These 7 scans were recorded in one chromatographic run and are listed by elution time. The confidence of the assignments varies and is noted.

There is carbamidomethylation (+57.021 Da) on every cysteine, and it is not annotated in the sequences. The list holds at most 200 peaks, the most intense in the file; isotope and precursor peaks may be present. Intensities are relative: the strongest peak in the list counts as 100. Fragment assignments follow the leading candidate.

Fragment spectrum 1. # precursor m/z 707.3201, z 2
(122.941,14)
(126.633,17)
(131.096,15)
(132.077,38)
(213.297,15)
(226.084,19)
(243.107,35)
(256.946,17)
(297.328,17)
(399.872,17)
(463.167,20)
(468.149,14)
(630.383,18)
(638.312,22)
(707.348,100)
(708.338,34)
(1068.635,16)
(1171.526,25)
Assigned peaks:
m/z 226.084: b2-NH3
m/z 243.107: b2
m/z 638.312: y5
m/z 1171.526: y10
Call: NQSDSMIYQAEK [possible]

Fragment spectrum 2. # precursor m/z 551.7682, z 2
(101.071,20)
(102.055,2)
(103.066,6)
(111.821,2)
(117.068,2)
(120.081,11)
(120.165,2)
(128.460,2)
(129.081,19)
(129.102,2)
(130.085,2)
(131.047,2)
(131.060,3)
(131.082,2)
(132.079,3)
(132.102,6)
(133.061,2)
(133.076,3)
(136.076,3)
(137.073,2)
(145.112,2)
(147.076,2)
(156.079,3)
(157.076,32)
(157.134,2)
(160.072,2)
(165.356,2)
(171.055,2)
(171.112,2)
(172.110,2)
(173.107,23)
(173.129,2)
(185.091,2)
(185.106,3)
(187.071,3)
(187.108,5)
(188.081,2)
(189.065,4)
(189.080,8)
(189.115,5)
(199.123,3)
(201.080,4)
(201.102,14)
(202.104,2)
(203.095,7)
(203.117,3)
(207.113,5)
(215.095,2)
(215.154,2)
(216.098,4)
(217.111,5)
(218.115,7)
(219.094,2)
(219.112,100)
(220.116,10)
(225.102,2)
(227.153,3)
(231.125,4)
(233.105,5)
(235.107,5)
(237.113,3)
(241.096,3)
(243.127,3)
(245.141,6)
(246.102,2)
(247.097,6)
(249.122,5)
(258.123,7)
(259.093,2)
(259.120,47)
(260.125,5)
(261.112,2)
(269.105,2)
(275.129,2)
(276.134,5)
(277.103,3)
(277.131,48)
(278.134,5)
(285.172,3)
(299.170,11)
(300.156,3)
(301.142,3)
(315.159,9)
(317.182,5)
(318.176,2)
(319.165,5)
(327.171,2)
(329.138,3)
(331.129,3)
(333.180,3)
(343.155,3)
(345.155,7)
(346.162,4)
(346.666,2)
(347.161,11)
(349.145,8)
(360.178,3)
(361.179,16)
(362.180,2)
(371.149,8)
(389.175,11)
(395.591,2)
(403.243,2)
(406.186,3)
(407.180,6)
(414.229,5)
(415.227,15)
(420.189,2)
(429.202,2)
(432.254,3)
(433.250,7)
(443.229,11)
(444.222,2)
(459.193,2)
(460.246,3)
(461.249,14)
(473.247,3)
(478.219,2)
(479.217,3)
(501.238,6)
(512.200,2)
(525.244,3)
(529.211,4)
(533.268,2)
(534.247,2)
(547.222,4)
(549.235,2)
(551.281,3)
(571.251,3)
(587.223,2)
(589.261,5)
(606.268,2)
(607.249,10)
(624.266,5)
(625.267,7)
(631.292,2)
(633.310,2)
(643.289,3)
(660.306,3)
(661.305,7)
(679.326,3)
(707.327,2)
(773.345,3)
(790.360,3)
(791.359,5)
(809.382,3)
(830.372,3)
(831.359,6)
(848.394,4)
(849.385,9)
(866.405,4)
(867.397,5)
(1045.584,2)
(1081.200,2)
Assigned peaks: -
Call: no reliable match

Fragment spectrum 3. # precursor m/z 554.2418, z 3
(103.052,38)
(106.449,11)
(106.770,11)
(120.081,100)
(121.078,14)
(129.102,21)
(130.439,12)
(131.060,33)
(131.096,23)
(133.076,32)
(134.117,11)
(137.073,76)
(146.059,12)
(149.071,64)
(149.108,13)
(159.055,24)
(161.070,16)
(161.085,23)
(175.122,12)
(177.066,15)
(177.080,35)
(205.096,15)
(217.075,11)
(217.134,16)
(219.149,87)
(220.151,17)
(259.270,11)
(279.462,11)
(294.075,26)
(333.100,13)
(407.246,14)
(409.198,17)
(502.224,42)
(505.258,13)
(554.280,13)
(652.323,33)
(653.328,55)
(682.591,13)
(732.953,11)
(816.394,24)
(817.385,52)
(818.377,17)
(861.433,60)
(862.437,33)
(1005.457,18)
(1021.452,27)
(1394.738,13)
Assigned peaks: -
Call: unknown

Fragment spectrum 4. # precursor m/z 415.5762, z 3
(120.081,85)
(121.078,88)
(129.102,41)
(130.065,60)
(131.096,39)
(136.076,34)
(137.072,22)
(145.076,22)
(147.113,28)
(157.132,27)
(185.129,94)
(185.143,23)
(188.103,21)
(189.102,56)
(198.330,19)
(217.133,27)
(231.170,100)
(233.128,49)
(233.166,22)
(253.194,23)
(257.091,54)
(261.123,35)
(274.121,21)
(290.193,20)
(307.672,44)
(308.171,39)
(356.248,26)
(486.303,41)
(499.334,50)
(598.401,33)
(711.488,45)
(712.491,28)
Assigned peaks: -
Call: no confident match

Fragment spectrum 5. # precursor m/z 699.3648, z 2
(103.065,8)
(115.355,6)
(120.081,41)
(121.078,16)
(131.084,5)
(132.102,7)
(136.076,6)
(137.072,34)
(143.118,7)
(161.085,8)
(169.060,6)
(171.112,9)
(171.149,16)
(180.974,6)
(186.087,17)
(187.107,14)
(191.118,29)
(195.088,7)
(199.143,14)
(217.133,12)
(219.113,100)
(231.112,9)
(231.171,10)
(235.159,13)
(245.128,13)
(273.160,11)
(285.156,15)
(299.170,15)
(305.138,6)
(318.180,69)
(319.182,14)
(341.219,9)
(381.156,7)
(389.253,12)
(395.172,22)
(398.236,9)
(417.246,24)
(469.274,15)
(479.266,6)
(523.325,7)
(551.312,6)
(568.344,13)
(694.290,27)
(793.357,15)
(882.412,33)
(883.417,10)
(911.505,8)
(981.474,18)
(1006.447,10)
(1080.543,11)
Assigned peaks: -
Call: unidentified

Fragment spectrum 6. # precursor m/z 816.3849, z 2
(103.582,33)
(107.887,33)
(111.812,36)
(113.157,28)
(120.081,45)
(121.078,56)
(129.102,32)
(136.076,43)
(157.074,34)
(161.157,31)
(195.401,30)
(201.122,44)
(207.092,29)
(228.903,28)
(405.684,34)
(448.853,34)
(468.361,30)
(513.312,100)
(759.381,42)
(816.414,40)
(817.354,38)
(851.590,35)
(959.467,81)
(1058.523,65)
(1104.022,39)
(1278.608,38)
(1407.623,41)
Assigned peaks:
m/z 201.122: a2
m/z 513.312: y4
m/z 759.381: y6
m/z 959.467: y8
m/z 1058.523: y9
Call: EVDTEVEAMDPLQR [probable]
Order not fixed by the main ion series: E1-E5, E7-A8, M9-D10, P11-R14

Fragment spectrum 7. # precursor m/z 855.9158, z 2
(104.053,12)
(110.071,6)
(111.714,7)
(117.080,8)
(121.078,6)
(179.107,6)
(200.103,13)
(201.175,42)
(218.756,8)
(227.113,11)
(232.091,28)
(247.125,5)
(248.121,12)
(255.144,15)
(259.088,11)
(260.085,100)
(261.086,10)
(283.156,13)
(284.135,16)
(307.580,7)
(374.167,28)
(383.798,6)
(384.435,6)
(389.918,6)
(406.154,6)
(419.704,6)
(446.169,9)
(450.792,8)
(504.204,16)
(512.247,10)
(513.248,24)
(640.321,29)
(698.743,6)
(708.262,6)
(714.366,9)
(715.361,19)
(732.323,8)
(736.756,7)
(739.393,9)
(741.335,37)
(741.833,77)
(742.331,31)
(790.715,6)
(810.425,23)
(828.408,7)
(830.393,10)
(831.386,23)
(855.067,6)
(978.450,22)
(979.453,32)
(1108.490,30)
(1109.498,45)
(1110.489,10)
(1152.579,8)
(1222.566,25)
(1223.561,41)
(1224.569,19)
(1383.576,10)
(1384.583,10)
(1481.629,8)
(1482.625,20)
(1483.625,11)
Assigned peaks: -
Call: unidentified

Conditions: The origin of the sample is Physcomitrium patens. The study asks how loss of the plastid/mitochondrial glutathione reductase GR1 affects the moss proteome and redox balance. Wild-type background (redox sensor line) and gr1 knockout protonema were metabolically labelled with 15N and mixed, under low light or after 1 h of high light, with one label swap per light condition. Digestion enzyme: trypsin. Instrument: Q Exactive; fragmentation: HCD.